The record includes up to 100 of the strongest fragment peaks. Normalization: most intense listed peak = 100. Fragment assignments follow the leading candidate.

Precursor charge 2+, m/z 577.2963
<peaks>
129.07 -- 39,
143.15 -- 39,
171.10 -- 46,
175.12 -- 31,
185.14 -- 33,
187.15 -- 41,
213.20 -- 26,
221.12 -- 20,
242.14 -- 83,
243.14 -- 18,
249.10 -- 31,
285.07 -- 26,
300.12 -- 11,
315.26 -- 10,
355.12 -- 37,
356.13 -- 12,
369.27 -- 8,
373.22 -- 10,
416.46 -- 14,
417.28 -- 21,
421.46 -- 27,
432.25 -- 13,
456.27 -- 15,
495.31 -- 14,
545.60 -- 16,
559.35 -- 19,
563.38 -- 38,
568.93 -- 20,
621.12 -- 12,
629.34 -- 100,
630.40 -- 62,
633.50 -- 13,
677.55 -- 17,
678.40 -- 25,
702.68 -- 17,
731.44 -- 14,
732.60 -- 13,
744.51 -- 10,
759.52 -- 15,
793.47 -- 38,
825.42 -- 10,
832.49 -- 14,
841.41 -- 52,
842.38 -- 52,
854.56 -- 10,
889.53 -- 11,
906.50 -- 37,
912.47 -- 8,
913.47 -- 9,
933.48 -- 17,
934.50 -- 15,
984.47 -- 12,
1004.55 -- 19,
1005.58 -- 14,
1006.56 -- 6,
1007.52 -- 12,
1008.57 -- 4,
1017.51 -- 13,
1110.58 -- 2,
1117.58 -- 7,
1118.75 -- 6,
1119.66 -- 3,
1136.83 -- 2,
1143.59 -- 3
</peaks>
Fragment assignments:
m/z 175.12: y1 +R
m/z 417.28: y3 +LE
m/z 629.34: y5 +PD
m/z 315.26: y5(2+)
m/z 841.41: y7 +PD
m/z 421.46: y7(2+)
m/z 912.47: y8 +A
m/z 171.10: b2 +GL
m/z 242.14: b3 +A
m/z 832.49: b9-18
m/z 143.15: a2
Best match: GLAAPDPDLER
Chance of being right: 99%
Modified residues: none
Formula: C49H80N14O18
Precursor error: +0.5 ppm
Organism: Mus musculus
Neutral mass: 1152.578 Da

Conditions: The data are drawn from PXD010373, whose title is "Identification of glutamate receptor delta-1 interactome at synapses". Sample species: Mus musculus. The sample: strain: Swiss; material: brain synaptic membrane fraction; time: postnatal day 15; extract: immunoprecipitation, on-bead tryptic digest. Protease used: trypsin. Instrument: Orbitrap Fusion Lumos (fragmentation by HCD). The fragment scans are low resolution (about ±0.5 m/z).